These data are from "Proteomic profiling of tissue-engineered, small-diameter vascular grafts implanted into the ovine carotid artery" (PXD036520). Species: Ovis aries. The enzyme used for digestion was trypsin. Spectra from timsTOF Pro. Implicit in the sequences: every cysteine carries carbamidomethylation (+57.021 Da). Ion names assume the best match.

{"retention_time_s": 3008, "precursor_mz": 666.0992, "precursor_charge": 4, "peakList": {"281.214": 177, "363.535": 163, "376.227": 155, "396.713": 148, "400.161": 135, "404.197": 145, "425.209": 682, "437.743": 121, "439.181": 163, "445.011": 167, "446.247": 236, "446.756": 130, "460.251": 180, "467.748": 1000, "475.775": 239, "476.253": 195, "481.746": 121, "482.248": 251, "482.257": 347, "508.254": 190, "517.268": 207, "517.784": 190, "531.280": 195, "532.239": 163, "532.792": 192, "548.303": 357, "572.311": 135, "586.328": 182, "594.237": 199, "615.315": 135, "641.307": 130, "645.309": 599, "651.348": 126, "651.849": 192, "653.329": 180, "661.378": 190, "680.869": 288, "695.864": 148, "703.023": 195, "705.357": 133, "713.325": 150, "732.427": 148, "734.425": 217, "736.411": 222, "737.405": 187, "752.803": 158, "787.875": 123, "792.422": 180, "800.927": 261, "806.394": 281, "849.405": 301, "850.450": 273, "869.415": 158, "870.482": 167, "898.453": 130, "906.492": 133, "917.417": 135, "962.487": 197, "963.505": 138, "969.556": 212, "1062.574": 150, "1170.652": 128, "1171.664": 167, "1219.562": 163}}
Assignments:
* 548.303 = y5
* 661.378 = y6 +I
* 732.427 = y7 +A
* 1170.652 = y11
* 651.348 = y12(2+) +M
* 736.411 = y14(2+) +GL
* 800.927 = y15(2+) +E
* 850.450 = y16(2+) +V
* 508.254 = b4
* 645.309 = b5 +H
* 849.405 = b7 +FG
* 425.209 = b7(2+)
* 962.487 = b8 +I
* 481.746 = b8(2+)
* 531.280 = b9(2+) +V
* 705.357 = b19(3+)
* 475.775 = y9-H2O(2+)
* 792.422 = y15-NH3(2+)
* 615.315 = b11-H2O(2+)
* 400.161 = DHF internal
* 651.849 = y12(2+) 13C
* 1171.664 = y11 13C
Peptide: [+43.0058]-VIHDHFGIVEGLMTTVHAITATQK
Match probability: 0.40
Precursor neutral mass: 2660.368 Da